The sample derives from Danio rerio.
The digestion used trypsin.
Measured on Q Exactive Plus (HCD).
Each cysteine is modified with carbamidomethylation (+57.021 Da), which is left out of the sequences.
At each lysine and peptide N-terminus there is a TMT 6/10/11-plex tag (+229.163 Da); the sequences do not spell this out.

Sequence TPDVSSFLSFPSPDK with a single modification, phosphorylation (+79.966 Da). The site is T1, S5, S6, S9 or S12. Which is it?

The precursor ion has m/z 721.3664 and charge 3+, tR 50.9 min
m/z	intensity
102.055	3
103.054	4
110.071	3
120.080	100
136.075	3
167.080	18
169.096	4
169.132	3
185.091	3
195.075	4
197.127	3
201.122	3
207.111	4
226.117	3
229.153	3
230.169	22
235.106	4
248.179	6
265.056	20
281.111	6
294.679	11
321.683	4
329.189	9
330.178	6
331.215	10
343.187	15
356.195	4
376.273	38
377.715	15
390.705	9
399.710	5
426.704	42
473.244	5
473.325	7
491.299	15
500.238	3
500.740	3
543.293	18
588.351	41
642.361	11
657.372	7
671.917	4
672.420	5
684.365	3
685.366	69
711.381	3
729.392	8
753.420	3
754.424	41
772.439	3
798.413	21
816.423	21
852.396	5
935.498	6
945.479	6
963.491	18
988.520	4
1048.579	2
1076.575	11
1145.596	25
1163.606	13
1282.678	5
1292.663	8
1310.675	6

A modification at S12 accounts for y5++ at 426.704, b9 at 1163.606 and b10 at 1310.675, whereas one at S9 does not. y5++ at 426.704, b6 at 816.423 and b7 at 963.491: consistent with S12, not with S6. y5++ at 426.704, b6 at 816.423 and b7 at 963.491: consistent with S12, not with S5. site: S12 | peptide: TPDVSSFLSFPS[Phospho]PDK.

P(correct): 99%
Annotation: 376.273 y1, 491.299 y2, 588.351 y3, 294.679 y3++, 852.396 y5, 426.704 y5++, 500.238 y6++, 331.215 b1, 543.293 b3, 642.361 b4, 729.392 b5, 816.423 b6, 963.491 b7, 1076.575 b8, 1163.606 b9, 1310.675 b10, 657.372 y4-H3PO4, 329.189 y4-H3PO4++, 754.424 y5-H3PO4, 377.715 y5-H3PO4++, 988.520 y7-H3PO4, 711.381 b5-H2O, 798.413 b6-H2O, 945.479 b7-H2O, 1145.596 b9-H2O, 1292.663 b10-H2O, 935.498 a7, 1048.579 a8, 1282.678 a10, 201.122 int(LS), 207.111 int(SF-CO), 235.106 int(SF), 265.056 int(PS[Phospho]), 120.080 imm F, 230.169 whole tag, 500.740 y6++ isotope